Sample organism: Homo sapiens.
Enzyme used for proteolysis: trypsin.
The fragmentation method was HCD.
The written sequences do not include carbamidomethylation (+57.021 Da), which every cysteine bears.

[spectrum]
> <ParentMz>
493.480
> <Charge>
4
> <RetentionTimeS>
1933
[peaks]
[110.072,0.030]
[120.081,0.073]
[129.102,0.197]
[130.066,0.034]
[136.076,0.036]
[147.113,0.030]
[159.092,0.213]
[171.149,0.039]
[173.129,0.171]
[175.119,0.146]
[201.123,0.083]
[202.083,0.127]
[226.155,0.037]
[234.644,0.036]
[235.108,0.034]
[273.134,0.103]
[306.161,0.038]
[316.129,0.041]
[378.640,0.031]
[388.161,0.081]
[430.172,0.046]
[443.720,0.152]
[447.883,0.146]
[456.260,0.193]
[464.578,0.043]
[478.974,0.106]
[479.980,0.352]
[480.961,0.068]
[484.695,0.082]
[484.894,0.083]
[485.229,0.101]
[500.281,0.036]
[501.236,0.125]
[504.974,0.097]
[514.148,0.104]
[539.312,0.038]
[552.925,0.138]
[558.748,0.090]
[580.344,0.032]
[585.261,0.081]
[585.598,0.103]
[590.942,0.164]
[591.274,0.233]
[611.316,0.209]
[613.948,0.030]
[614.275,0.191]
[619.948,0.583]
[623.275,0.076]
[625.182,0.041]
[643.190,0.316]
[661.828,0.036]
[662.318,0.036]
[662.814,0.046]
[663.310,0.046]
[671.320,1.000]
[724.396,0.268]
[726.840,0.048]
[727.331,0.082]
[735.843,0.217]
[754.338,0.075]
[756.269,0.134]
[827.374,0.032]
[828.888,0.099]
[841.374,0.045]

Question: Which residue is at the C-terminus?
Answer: The residue is arginine (R).

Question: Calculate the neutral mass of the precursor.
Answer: 1969.891 Da, calculated as (m/z − 1.00728) × 4.

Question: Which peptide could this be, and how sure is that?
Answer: LSNWEPKDDAMSEHRR
Estimated probability: 0.90
Could also be: n/a

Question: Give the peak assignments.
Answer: 110.07 -> imm. H | 159.09 -> imm. W | 173.13 -> a_2 | 175.12 -> y_1 | 201.12 -> b_2 | 202.08 -> int SN | 226.16 -> int PK | 234.64 -> y_3++ | 316.13 -> int WE | 388.16 -> int SNW | 430.17 -> int NWE | 443.72 -> y_7++ | 447.88 -> y_11+++ | 552.93 -> y_13+++ | 558.75 -> y_9++ | 590.94 -> y_14+++ | 591.27 -> y_14+++ isotope | 614.28 -> y_10-NH3++ | 619.95 -> y_15+++ | 662.32 -> y_11-H2O++ | 662.81 -> y_11-NH3++ | 663.31 -> y_11-NH3++ isotope | 671.32 -> y_11++ | 726.84 -> y_12-H2O++ | 735.84 -> y_12++ | 828.89 -> y_13++

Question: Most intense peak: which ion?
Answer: m/z: 671.320 | Ion: y_11++ | Description: the last 11 residues (PKDDAMSEHRR), charge 2+

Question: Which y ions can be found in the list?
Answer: y1, y3, y7, y9, y11, y12, y13, y14 and y15.

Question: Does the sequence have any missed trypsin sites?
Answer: 2 missed: after K7 and R15.

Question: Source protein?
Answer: Baculoviral IAP repeat-containing protein 2 (BIRC2, Q13490), residues 227 to 242.